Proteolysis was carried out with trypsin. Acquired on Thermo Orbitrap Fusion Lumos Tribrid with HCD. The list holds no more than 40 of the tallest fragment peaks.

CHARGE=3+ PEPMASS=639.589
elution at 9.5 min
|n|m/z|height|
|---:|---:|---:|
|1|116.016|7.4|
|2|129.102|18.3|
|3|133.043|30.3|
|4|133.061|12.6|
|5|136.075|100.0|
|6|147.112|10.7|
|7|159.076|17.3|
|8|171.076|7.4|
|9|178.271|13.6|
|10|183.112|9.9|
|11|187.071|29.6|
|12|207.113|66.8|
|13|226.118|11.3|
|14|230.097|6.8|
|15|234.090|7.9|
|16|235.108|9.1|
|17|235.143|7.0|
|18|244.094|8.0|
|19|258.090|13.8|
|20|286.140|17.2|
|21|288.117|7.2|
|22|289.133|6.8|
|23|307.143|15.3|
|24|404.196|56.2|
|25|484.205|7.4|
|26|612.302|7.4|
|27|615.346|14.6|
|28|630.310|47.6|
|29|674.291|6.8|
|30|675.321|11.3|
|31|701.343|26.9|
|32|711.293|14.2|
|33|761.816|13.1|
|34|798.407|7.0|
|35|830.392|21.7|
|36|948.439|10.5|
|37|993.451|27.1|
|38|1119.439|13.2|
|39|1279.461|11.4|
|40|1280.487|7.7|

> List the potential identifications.
AYC[Carbamidomethyl]TDDNEC[Carbamidomethyl]LRDPC[Carbamidomethyl]K
Reliability: almost certain, 99%

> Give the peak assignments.
129.10 is y(1)-H2O, 133.04 is imm(C(cam)), 136.08 is imm(Y), 147.11 is y(1), 207.11 is a(2), 230.10 is int PC[Carbamidomethyl]-CO, 235.11 is b(2), 244.09 is int NE, 258.09 is int PC[Carbamidomethyl], 289.13 is y(2)-H2O, 307.14 is y(2), 404.20 is y(3), 675.32 is y(5), 711.29 is y(11)²⁺, 761.82 is y(12)²⁺, 948.44 is y(7)

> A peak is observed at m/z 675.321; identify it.
What appears at m/z 675.321 is y(5), namely the last 5 residues (RDPCK), charge 1+.

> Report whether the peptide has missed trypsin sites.
Yes, 1; the enzyme did not cut after R11.

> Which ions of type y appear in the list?
y1, y2, y3, y5, y7, y11 and y12.